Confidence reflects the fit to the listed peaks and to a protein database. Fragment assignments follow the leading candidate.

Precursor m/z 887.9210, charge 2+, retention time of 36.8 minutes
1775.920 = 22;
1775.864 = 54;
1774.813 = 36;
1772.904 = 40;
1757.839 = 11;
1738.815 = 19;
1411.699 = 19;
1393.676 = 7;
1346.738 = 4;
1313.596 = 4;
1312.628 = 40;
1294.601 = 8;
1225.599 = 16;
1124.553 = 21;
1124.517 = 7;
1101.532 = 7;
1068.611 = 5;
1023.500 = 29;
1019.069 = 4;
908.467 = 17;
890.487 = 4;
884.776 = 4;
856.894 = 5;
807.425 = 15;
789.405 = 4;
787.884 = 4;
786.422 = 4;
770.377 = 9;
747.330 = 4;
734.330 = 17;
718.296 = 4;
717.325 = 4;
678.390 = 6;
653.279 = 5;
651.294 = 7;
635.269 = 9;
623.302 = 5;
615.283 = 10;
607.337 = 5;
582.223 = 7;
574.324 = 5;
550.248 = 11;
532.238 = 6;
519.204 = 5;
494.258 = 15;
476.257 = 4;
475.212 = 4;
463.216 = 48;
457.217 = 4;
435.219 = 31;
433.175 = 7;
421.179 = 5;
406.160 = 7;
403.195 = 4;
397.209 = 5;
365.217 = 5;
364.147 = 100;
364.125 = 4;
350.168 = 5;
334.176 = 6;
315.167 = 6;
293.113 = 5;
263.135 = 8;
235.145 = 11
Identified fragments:
internal EY: 293.113
internal YVS: 350.168
b3: 364.147
y3: 365.217
a4: 435.219
b4: 463.216
y4-H2O: 476.257
y4: 494.258
b5-H2O: 532.238
b5: 550.248
y5: 607.337
a6: 623.302
b6: 651.294
y6: 678.390
b7-H2O: 734.330
y14++: 787.884
y7-H2O: 789.405
y7: 807.425
y8: 908.467
y9: 1023.500
y10: 1124.553
y11: 1225.599
y12-H2O: 1294.601
y12: 1312.628
y13-H2O: 1393.676
y13: 1411.699
Peptide call: AEYVSTTDTEALEAFK
Probability correct: 0.99
Mods: none
Calculated monoisotopic mass: 1773.8309 Da
Mass error: -1.9 ppm
Intensity explained: 56%
Bonds covered: 12 of 15
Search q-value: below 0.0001
Species: Caulobacter vibrioides
Measured neutral mass: 1773.827 Da
Residues whose order the peaks leave open: A1-E2, A14-K16

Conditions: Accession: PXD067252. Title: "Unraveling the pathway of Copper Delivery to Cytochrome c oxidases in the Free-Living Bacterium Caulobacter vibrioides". Sample species: Caulobacter vibrioides NA1000. The sample: strain: NA1000; material: whole cells. Proteolytic enzyme: trypsin. Instrument of acquisition: timsTOF Pro.